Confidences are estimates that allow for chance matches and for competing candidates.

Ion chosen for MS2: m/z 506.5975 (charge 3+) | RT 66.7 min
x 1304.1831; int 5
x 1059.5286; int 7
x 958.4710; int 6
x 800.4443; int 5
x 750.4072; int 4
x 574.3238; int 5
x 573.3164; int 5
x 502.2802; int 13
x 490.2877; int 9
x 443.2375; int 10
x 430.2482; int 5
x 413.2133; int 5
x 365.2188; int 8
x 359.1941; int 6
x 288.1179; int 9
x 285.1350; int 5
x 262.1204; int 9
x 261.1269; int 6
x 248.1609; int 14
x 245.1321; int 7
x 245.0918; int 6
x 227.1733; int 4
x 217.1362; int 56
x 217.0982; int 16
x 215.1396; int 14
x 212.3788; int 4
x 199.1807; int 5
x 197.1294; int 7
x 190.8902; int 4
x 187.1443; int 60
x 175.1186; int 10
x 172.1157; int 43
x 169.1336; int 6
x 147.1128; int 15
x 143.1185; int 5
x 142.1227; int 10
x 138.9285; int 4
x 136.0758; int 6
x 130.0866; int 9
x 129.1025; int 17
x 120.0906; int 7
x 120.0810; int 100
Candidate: MITITDAAQAHFAK
Chance of being right: 99%
Next best: -
Modifications: none
Theoretical neutral mass: 1516.7708 Da
Error: -0.1 ppm
Explained intensity: 61%
Fragment matches:
120.08 → immonium F
129.10 → y1-H2O
130.09 → y1-NH3
147.11 → y1
187.14 → int. IT-CO
197.13 → int. IT-H2O
215.14 → int. IT
217.14 → a2
245.13 → b2
285.14 → int. HF
288.12 → int. TDA
365.22 → y3
502.28 → y4
573.32 → y5
958.47 → y9
1059.53 → y10

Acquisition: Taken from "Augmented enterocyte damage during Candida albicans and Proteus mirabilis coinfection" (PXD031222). The study's record names Candida albicans and Proteus mirabilis HI4320. The sample: strain: HI4320; medium: KBM cell culture medium; treatment: none (unconditioned medium); time: 5 h. The proteins had been digested by trypsin. Analysis was carried out on Q Exactive HF.